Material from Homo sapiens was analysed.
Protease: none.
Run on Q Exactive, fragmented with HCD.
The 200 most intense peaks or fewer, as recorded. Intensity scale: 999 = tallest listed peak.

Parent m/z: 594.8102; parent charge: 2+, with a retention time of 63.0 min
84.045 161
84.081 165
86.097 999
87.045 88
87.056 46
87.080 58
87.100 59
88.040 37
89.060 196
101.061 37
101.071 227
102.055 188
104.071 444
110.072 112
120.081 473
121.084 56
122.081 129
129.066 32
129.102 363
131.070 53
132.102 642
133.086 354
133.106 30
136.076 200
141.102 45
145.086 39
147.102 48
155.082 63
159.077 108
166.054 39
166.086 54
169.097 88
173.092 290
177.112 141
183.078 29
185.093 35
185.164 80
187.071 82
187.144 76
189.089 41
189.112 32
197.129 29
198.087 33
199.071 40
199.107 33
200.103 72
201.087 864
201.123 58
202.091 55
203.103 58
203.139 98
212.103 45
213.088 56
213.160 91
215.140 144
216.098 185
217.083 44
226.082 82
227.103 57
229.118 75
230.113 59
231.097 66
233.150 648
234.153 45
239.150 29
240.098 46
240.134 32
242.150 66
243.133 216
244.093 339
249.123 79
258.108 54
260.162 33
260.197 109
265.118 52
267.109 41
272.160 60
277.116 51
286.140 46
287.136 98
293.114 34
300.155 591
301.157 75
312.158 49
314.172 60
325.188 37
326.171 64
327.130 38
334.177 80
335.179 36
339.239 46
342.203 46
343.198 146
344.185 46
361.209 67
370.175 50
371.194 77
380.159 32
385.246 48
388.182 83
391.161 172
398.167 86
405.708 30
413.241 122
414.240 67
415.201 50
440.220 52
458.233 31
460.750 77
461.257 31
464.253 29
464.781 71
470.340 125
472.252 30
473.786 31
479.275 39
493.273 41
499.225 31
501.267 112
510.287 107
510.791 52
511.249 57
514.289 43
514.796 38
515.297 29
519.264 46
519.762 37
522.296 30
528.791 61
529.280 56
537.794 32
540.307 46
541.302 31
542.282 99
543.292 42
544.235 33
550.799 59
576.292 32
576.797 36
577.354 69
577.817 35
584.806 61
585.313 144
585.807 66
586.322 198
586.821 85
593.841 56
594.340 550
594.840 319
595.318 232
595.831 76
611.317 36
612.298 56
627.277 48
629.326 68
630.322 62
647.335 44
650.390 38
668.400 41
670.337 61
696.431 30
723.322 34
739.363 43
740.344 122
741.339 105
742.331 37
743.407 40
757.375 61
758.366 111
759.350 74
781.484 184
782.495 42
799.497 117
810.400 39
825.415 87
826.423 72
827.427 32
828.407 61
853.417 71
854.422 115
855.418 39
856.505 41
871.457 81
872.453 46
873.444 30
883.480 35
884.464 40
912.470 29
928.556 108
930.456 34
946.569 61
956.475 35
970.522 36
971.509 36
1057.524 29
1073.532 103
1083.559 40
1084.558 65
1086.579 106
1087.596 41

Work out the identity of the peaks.
y1 +L 132.102, y2 +T 233.150, y3 +Q 361.209, y6 +QSA 647.335, b2 +AE 201.087, b3 +V 300.155, b4 +L 413.241, b5 +E 542.282, b6 +Q 670.337, b7 +S 757.375, b8 +A 828.407, b9 +Q 956.475, b10 +T 1057.524, y2-H2O 215.140, y3-H2O 343.198, y3-NH3 344.185, y5-H2O 501.267, y6-H2O 629.326, y7-H2O 758.366, y7-NH3 759.350, y8-H2O 871.457, y9-H2O 970.522, y9-NH3 971.509, b2-H2O 183.078, b7-H2O 739.363, b7-NH3 740.344, b8-H2O 810.400, a2 173.092, a3 272.160, a4 385.246, a5 514.289, p-H2O²⁺ 585.807, QSA internal 287.136, EVL internal 342.203, LEQ internal 371.194, SAQT internal 388.182, imm. E-H2O 84.045, imm. L/I 86.097, imm. Q 101.071, imm. E 102.055, y1 isotope 133.106, b2 isotope 202.091, y2 isotope 234.153, b3 isotope 301.157, a5 isotope 515.297, y8-H2O isotope 872.453

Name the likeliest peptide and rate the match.
AEVLEQSAQTL
Assignment confidence: 0.99

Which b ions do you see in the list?
b2, b3, b4, b5, b6, b7, b8, b9 and b10.

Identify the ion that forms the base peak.
Peak m/z 86.097 -> imm. L/I: the immonium ion of leucine or isoleucine.